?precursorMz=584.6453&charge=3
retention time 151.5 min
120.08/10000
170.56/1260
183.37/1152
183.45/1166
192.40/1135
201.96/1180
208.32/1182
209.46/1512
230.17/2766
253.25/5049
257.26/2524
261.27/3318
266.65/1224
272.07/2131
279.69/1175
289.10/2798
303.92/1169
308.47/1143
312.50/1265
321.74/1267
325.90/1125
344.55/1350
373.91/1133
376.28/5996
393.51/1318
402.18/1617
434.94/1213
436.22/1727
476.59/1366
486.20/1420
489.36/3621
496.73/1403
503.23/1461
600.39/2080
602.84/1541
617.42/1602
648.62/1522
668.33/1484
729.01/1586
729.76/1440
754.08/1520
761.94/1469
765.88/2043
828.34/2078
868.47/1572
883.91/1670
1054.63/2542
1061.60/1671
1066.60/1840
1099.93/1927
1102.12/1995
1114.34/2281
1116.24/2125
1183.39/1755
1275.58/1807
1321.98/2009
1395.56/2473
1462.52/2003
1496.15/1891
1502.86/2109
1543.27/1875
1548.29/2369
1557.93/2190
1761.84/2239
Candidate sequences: {"QC[+57.0215]LTQELFDQLK[+229.1629]": "near certain"}
PTMs: carbamidomethylation on C2 and a TMT 6/10/11-plex tag on K12
Formula: C74[13C]4H127N18[15N]O24S
Precursor error: +0.8 ppm
From protein: Arginine kinase (MGAL_10B039074, A0A8B6G3L2)
Location: 45-56
Taxon: Mytilus galloprovincialis
Observed mass: 1750.914 Da
Labelled peaks: 376.28 [y1]; 489.36 [y2]; 617.42 [y3]; 289.10 [b2]; 402.18 [b3]; 503.23 [b4]; 600.39 [y3-NH3]; 272.07 [b2-NH3]; 486.20 [b4-NH3]; 120.08 [immonium F]; 230.17 [whole tag]

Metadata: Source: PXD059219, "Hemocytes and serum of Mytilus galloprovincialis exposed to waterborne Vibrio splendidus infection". Origin (species): Mytilus galloprovincialis. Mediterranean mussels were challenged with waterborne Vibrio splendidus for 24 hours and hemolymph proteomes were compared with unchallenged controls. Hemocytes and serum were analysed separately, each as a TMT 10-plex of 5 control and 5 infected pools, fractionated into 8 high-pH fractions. Sample conditions: run type: fraction series; material: hemocytes; tmt mix: 5 control and 5 Vibrio splendidus infected pools; fraction: high pH fraction 4. The enzyme used for digestion was trypsin. Spectra from LTQ Orbitrap Elite.